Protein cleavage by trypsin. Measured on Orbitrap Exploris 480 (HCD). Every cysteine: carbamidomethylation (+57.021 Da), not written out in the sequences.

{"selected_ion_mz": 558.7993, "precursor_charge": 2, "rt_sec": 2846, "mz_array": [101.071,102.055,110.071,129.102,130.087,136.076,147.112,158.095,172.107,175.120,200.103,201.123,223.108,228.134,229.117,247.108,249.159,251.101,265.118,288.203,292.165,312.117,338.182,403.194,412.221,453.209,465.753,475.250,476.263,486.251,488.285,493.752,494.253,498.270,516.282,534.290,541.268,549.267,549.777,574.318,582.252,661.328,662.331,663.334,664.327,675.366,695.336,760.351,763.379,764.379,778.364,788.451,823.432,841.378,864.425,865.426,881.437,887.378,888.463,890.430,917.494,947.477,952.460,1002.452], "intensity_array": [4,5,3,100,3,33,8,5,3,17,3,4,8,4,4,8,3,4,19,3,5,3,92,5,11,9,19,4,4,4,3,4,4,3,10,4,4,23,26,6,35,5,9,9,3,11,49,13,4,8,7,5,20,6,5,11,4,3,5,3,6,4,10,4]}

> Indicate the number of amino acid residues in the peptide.
10 residues.

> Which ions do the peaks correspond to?
y1 147.112
y4 475.250
y5 574.318
y6 675.366
y6(2+) 338.182
y7 788.451
y8 917.494
b2 200.103
y1-H2O 129.102
y1-NH3 130.087
y2-NH3 201.123
y9-NH3(2+) 486.251
b3-NH3 312.117
b8-H2O 881.437
a1 101.071
a2 172.107
E immonium 102.055

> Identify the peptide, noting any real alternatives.
#1 QAELTVEQAK: 99%
Probably mixed in: YSTTGEVAMR [z=2] - y1 175.120, b2 251.101, y4 476.263, y6 662.331, y7 763.379, y8 864.425